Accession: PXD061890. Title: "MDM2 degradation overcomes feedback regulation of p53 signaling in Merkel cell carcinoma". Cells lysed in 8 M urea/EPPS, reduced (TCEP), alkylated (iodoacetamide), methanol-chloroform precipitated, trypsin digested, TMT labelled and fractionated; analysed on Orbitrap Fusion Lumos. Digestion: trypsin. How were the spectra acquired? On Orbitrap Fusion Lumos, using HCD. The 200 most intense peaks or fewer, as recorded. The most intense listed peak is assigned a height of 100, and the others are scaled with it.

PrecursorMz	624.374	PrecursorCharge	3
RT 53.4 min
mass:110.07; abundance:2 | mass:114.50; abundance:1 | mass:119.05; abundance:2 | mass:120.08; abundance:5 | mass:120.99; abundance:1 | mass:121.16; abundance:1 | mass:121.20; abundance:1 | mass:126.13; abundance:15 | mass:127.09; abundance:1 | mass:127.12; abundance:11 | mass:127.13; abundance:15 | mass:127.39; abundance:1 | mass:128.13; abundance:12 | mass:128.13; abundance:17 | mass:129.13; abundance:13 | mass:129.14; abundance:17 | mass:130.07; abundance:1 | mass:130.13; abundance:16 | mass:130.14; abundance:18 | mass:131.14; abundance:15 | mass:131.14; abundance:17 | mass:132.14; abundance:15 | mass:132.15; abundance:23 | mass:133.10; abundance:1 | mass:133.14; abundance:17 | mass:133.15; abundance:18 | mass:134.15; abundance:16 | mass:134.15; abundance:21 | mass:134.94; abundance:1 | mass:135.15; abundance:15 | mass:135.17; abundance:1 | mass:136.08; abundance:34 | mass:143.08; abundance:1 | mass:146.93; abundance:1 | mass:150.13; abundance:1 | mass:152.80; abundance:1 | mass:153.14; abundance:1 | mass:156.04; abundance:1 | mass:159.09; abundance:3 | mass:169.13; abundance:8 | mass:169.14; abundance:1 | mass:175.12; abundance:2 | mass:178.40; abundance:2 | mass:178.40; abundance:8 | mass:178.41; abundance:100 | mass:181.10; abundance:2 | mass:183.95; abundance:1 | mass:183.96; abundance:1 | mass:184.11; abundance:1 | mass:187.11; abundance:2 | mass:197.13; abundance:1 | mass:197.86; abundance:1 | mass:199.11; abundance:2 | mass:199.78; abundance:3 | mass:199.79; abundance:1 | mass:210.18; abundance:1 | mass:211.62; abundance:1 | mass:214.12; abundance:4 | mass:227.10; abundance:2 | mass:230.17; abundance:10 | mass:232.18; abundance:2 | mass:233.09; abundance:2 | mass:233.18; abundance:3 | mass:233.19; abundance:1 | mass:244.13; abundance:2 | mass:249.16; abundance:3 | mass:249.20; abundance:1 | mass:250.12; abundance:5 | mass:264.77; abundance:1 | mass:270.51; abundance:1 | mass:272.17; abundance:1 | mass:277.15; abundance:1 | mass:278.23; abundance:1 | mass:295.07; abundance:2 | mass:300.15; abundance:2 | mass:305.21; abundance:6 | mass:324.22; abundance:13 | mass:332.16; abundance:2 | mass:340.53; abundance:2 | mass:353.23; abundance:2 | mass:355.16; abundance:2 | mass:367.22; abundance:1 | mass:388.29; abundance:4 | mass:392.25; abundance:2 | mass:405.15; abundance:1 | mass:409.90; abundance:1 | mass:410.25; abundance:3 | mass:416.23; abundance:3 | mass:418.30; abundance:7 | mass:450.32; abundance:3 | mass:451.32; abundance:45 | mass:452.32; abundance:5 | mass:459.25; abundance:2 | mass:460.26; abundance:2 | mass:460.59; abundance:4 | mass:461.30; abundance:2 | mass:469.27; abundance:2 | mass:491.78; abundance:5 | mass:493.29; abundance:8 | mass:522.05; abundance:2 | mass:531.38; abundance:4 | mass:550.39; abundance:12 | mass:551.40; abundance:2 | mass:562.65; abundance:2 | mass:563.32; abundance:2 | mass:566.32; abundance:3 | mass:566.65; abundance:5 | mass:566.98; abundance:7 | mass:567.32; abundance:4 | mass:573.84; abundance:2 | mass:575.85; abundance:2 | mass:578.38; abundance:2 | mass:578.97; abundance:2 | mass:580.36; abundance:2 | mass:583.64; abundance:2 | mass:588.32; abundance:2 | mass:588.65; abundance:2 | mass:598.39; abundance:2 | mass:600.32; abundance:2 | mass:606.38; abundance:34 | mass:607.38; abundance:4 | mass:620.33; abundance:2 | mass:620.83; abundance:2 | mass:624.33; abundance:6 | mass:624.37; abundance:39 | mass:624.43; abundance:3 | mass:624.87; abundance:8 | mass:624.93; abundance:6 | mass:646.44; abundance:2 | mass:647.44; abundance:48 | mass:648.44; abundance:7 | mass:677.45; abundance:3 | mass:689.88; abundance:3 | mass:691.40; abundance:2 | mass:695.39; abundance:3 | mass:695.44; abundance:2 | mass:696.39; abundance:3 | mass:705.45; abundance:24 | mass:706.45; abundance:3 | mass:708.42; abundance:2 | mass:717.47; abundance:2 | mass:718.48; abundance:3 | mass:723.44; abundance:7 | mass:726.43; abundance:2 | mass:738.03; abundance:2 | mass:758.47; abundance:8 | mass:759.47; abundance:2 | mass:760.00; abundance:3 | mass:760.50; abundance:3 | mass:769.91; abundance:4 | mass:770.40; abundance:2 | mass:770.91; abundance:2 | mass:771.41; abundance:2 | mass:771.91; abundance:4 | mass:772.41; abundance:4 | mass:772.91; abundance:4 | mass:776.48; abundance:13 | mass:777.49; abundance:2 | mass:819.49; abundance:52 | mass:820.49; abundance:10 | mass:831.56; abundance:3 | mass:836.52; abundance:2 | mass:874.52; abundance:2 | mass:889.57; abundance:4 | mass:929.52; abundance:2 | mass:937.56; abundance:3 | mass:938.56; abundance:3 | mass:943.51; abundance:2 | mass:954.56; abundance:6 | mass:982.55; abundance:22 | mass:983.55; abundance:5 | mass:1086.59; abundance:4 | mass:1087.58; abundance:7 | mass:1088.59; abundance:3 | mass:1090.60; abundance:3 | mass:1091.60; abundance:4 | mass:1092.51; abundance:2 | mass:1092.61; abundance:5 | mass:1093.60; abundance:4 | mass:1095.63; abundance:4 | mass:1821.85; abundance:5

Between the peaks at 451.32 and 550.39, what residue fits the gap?
The observed gap, 99.07, agrees with the residue mass of valine (V), 99.07.

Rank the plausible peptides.
[TMTpro]-STLVNYIEPVK[TMTpro] (prob. 99%)

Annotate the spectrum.
451.32: y1 +K[TMTpro], 550.39: y2 +V, 647.44: y3 +P, 324.22: y3++, 776.48: y4 +E, 889.57: y5 +I, 392.25: b1 +[TMTpro]-S, 493.29: b2 +T, 606.38: b3 +L, 705.45: b4 +V, 819.49: b5 +N, 982.55: b6 +Y, 1095.63: b7 +I, 758.47: y4-H2O, 578.38: a3, 677.45: a4, 954.56: a6, 169.13: int. PV-CO, 197.13: int. PV, 199.11: int. EP-CO, 214.12: int. VN, 227.10: int. EP, 249.16: int. YI-CO, 277.15: int. YI, 136.08: imm. Y, 305.21: cleaved tag, 126.13: reporter ion, 127.12: reporter ion, 127.13: reporter ion, 128.13: reporter ion, 128.13: reporter ion, 129.13: reporter ion, 129.14: reporter ion, 130.13: reporter ion, 130.14: reporter ion, 131.14: reporter ion, 131.14: reporter ion, 132.14: reporter ion, 132.15: reporter ion, 133.14: reporter ion, 133.15: reporter ion, 134.15: reporter ion, 134.15: reporter ion, 135.15: reporter ion, 452.32: y1 isotope, 551.40: y2 isotope, 607.38: b3 isotope, 648.44: y3 isotope, 706.45: b4 isotope, 759.47: y4-H2O isotope, 777.49: y4 isotope, 820.49: b5 isotope, 983.55: b6 isotope

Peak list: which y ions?
y1, y2, y3, y4 and y5.

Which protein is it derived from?
1-phosphatidylinositol 4,5-bisphosphate phosphodiesterase beta-3 (PLCB3, Q01970), residues 591 to 601.

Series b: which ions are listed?
b1, b2, b3, b4, b5, b6 and b7.

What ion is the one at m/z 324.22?
Peak m/z 324.22 -> y3++: the last 3 residues (PVK), charge 2+.